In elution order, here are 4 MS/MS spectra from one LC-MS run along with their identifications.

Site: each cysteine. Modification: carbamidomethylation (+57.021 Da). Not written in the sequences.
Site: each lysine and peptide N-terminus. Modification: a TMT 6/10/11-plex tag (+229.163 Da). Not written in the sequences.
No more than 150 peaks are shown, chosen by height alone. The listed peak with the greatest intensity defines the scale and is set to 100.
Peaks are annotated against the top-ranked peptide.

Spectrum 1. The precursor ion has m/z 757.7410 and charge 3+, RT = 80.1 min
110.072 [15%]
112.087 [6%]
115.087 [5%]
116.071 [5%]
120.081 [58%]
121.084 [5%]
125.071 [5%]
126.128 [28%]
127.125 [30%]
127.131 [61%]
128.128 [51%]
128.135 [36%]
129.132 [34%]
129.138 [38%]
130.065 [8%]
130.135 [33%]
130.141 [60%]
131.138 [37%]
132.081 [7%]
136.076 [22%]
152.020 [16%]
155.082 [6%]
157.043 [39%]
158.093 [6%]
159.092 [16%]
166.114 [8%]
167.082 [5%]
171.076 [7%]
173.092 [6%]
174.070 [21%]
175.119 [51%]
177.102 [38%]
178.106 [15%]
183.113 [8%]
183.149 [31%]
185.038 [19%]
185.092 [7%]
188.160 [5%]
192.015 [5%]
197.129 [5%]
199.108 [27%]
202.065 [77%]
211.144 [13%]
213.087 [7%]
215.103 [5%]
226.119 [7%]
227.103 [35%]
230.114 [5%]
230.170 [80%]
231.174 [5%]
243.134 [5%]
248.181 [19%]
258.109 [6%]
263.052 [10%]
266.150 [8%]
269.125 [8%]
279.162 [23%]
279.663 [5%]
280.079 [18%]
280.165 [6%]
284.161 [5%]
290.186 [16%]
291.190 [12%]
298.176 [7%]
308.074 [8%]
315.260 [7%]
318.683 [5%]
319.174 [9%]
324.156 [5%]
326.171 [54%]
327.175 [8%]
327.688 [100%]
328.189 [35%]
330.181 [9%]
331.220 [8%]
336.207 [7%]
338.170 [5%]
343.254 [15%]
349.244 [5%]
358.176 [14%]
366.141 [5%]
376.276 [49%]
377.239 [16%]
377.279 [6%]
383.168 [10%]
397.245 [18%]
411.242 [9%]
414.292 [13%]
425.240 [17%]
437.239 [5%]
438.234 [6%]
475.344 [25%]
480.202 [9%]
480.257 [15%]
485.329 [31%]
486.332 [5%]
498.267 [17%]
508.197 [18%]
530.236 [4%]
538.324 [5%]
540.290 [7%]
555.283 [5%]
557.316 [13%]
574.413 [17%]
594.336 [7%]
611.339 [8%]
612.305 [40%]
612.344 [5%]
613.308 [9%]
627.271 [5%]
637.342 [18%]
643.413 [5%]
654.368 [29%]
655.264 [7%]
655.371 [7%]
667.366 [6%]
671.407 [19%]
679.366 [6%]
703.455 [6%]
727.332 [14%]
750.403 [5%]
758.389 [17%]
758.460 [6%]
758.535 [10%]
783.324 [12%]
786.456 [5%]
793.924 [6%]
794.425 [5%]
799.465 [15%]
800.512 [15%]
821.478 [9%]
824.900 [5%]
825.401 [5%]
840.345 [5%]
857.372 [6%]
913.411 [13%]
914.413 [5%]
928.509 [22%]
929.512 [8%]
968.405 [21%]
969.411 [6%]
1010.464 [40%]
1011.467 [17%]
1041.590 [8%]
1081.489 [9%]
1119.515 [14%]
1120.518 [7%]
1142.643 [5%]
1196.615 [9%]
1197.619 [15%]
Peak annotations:
175.119: y1
331.220: y2
166.114: y2²⁺
557.316: y4
279.162: y4²⁺
654.368: y5
327.688: y5²⁺
343.254: b1
414.292: b2
485.329: b3
671.407: b4
799.465: b5
928.509: b6
1041.590: b7
1142.643: b8
158.093: y1-NH3
540.290: y4-NH3
637.342: y5-NH3
318.683: y5-H2O²⁺
319.174: y5-NH3²⁺
315.260: a1
643.413: a4
324.156: internal PPE
480.257: internal PPER
112.087: Imm-R-NH3
120.081: Imm-F
159.092: Imm-W
230.170: tag ion
126.128: reporter
127.125: reporter
127.131: reporter
128.128: reporter
128.135: reporter
129.132: reporter
129.138: reporter
130.135: reporter
130.141: reporter
131.138: reporter
121.084: Imm-F iso1
231.174: tag ion iso1
279.663: y4²⁺ iso1
328.189: y5²⁺ iso1
486.332: b3 iso1
655.371: y5 iso1
929.512: b6 iso1
Candidate: LAAWQELTAAAFDPPERR (secure)
Modifications: only the fixed ones; Share of listed intensity explained: 45%; Bonds covered: 12 of 17; Neutral mass: 2270.201 Da; Order taken from the database: A9-D13, P15-E16

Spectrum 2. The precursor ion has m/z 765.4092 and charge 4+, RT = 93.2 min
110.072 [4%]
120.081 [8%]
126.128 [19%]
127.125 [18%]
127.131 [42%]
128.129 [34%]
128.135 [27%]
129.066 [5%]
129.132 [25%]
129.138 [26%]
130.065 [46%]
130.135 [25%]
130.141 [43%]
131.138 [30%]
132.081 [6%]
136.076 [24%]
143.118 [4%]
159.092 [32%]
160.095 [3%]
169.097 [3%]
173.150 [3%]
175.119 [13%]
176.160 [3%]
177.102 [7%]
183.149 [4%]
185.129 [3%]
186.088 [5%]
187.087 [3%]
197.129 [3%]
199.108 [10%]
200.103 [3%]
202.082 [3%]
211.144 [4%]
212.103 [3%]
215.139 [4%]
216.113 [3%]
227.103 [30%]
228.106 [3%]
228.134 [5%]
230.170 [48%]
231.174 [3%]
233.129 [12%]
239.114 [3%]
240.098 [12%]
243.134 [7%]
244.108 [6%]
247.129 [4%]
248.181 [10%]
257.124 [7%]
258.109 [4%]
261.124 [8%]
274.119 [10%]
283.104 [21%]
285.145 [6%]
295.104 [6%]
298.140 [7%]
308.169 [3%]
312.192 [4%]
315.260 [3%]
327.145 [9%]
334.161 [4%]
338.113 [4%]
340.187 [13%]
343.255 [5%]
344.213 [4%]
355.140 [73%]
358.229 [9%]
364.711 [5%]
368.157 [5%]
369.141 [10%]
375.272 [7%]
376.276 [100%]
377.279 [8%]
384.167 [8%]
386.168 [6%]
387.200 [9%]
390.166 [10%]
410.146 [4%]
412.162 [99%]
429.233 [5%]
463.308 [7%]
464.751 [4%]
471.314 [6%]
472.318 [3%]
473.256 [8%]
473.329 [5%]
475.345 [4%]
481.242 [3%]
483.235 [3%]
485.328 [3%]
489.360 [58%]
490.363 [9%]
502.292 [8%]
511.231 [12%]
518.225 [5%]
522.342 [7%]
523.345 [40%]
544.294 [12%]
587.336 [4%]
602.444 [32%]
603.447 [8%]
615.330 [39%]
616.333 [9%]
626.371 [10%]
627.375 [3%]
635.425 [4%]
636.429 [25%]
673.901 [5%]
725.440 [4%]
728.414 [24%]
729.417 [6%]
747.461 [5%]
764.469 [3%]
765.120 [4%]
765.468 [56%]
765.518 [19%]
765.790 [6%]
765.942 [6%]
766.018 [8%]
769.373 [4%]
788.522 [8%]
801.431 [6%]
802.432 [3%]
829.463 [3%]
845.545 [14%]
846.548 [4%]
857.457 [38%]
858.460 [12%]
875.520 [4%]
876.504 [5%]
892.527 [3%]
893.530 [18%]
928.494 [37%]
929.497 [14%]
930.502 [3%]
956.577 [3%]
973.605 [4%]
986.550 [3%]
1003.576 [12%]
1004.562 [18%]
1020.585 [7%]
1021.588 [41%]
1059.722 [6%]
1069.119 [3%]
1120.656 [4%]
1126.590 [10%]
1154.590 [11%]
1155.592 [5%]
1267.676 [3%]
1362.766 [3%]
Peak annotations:
376.276: y1
489.360: y2
602.444: y3
788.522: y4
845.545: y5
973.605: y6
1362.766: y9
344.213: b1
473.256: b2
544.294: b3
615.330: b4
728.414: b5
857.457: b6
928.494: b7
1154.590: b9
1267.676: b10
956.577: y6-NH3
587.336: a4
829.463: a6
1126.590: a9
298.140: internal EAP
340.187: internal PEI
390.166: internal PYE
518.225: internal PYEQ
136.076: Imm-Y
159.092: Imm-W
230.170: tag ion
126.128: reporter
127.125: reporter
127.131: reporter
128.129: reporter
128.135: reporter
129.132: reporter
129.138: reporter
130.135: reporter
130.141: reporter
131.138: reporter
160.095: Imm-W iso1
231.174: tag ion iso1
377.279: y1 iso1
490.363: y2 iso1
603.447: y3 iso1
616.333: b4 iso1
729.417: b5 iso1
846.548: y5 iso1
858.460: b6 iso1
929.497: b7 iso1
930.502: b7 iso2
1155.592: b9 iso1
Candidate: NEAALEAPEILNSDPYEQGWLLK (secure)
Modifications: only the fixed ones; Share of listed intensity explained: 49%; Bonds covered: 16 of 22; Neutral mass: 3057.608 Da; Order taken from the database: P8-E9, L11-D14, P15-E17

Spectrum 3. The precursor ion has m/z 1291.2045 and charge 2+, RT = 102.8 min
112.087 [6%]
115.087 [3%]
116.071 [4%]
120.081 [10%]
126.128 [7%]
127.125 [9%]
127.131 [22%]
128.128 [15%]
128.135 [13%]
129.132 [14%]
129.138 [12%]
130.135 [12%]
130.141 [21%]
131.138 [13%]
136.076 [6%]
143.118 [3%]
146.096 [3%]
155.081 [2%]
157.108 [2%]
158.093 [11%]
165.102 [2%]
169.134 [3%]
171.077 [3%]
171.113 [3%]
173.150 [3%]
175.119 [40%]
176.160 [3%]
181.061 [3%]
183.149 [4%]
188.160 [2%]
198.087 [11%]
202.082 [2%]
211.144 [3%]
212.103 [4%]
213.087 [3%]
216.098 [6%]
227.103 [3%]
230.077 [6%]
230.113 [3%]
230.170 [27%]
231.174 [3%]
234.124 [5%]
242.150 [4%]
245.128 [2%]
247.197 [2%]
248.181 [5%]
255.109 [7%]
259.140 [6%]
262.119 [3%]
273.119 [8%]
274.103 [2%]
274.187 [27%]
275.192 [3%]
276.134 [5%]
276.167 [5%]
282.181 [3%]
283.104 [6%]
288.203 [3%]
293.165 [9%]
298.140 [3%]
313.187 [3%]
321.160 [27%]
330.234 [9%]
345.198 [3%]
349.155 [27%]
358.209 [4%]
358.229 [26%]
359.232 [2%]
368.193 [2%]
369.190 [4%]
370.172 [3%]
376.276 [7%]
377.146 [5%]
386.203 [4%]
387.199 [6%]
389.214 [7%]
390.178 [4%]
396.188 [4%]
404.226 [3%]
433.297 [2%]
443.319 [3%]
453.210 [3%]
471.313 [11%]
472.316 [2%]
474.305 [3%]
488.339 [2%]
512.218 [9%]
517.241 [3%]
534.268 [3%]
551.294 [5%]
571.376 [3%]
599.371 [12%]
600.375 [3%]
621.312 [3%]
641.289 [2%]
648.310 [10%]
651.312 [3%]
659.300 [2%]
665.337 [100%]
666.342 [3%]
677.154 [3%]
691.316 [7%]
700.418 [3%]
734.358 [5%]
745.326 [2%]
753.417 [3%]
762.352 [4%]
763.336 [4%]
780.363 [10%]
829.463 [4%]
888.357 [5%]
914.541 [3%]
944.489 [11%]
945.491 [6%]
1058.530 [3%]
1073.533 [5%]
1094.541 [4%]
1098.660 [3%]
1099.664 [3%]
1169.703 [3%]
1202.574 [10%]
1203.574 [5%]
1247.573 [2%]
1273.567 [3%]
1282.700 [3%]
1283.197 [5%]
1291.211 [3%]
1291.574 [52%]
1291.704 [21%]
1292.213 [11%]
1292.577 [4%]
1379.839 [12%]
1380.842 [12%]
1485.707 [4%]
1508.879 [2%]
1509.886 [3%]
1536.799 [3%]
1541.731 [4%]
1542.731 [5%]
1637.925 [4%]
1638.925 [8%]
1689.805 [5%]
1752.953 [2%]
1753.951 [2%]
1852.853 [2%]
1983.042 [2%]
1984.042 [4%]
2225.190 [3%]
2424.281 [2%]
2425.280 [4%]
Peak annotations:
175.119: y1
288.203: y2
474.305: y4
914.541: y8
1098.660: y10
1169.703: y11
1379.839: y13
1508.879: y14
1637.925: y15
1752.953: y16
1983.042: y18
358.229: b1
471.313: b2
599.371: b3
700.418: b4
829.463: b5
944.489: b6
1073.533: b7
1202.574: b8
157.108: y1-H2O
158.093: y1-NH3
330.234: a1
443.319: a2
571.376: a3
1282.700: prec-NH3²⁺
1291.211: prec²⁺
282.181: internal PIA
313.187: internal ALQ
112.087: Imm-R-NH3
230.170: tag ion
126.128: reporter
127.125: reporter
127.131: reporter
128.128: reporter
128.135: reporter
129.132: reporter
129.138: reporter
130.135: reporter
130.141: reporter
131.138: reporter
231.174: tag ion iso1
359.232: b1 iso1
472.316: b2 iso1
600.375: b3 iso1
945.491: b6 iso1
1099.664: y10 iso1
1203.574: b8 iso1
1283.197: prec-NH3²⁺ iso1
1380.842: y13 iso1
1509.886: y14 iso1
1638.925: y15 iso1
1753.951: y16 iso1
1984.042: y18 iso1
Candidate: QLQTEDEEPIAALQALQSVLR (secure)
Modifications: only the fixed ones; Share of listed intensity explained: 40%; Bonds covered: 14 of 20; Neutral mass: 2580.394 Da; Order taken from the database: P9-I10, A12-L13, Q14-Q17, S18-V19

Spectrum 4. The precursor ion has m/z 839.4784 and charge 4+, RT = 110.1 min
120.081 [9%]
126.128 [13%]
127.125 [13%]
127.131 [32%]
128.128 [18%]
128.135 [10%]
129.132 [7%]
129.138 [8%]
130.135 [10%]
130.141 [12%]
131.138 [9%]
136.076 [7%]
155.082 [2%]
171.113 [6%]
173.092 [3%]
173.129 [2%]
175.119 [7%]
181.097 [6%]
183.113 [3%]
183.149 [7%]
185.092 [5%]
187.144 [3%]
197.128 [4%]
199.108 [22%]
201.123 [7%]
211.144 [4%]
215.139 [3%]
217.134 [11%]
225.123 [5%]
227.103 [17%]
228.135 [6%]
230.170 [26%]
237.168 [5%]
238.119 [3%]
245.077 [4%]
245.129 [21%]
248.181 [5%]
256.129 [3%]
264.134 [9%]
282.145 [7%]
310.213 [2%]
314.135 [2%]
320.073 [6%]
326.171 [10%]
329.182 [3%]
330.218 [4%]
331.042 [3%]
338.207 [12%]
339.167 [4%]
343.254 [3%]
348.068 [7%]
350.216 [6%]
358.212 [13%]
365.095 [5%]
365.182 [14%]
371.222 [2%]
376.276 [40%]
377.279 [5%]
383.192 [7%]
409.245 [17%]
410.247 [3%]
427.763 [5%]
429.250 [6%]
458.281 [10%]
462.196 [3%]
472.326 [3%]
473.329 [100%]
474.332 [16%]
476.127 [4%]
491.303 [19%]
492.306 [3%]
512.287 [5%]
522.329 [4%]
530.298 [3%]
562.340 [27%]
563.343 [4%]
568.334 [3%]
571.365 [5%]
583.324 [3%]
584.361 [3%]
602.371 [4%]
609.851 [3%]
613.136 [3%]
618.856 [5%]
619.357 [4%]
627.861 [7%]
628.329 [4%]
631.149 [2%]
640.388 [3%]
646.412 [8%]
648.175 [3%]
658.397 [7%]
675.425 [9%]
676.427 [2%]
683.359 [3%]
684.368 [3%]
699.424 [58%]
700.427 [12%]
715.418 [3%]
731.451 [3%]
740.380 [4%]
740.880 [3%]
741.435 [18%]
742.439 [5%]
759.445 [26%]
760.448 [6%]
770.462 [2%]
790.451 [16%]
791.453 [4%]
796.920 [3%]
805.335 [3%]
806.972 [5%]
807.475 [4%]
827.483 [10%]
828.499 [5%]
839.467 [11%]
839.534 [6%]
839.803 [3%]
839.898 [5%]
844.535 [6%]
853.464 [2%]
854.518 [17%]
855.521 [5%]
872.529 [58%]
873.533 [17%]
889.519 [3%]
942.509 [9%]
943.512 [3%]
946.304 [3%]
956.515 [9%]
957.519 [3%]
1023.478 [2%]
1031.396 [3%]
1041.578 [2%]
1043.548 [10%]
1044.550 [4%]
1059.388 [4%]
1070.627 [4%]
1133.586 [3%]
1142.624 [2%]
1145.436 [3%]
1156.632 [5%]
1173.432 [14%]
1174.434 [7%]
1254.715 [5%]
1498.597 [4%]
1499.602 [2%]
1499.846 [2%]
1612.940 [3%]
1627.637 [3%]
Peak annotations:
376.276: y1
473.329: y2
237.168: y2²⁺
602.371: y3
699.424: y4
350.216: y4²⁺
770.462: y5
827.483: y6
942.509: y7
1041.578: y8
1142.624: y9
343.254: b1
458.281: b2
571.365: b3
658.397: b4
759.445: b5
872.529: b6
1070.627: b8
1499.846: b12
1612.940: b13
584.361: y3-H2O
512.287: y8-H2O²⁺
684.368: y12-H2O²⁺
640.388: b4-H2O
741.435: b5-H2O
854.518: b6-H2O
1254.715: b10-H2O
731.451: a5
844.535: a6
155.082: internal AT-H2O
171.113: internal PT-CO
173.092: internal AT
173.129: internal LS-CO
181.097: internal PT-H2O
183.113: internal LS-H2O
183.149: internal LP-CO
187.144: internal TL-CO
197.128: internal TL-H2O
199.108: internal PT
201.123: internal LS
211.144: internal LP
215.139: internal TL
217.134: internal PF-CO
227.103: internal PE
228.135: internal IN
245.129: internal PF
329.182: internal TIN
358.212: internal LPF
429.250: internal PFIA
530.298: internal PFIAT
628.329: internal PTTTIN
120.081: Imm-F
230.170: tag ion
126.128: reporter
127.125: reporter
127.131: reporter
128.128: reporter
128.135: reporter
129.132: reporter
129.138: reporter
130.135: reporter
130.141: reporter
131.138: reporter
377.279: y1 iso1
474.332: y2 iso1
700.427: y4 iso1
742.439: b5-H2O iso1
760.448: b5 iso1
855.521: b6-H2O iso1
873.533: b6 iso1
943.512: y7 iso1
Candidate: IDLSTLPTTTINLPFIATATVDGAPEPK (secure)
Modifications: only the fixed ones; Share of listed intensity explained: 65%; Bonds covered: 18 of 27; Neutral mass: 3353.884 Da; Order taken from the database: P7-T8, T9-N12, P14-A19

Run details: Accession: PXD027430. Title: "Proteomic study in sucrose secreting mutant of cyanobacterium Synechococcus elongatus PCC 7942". The sample was sourced from Synechococcus elongatus PCC 7942 = FACHB-805. Proteomic analysis of a Synechococcus elongatus PCC 7942 strain engineered for inducible sucrose secretion, to see how sucrose export changes the proteome. Samples were TMT-labelled and pooled, so the single run holds several conditions mixed together. Protein pellets digested with trypsin in ammonium bicarbonate/trifluoroethanol after TCEP/iodoacetamide; C18 StageTip cleanup; TMT labelling, pooled, SepPak cleanup; nanoLC C18 125 min gradient; Q Exactive HF-X, top-10 HCD. Recorded for this sample: strain: PCC 7942. Digestion protease: trypsin.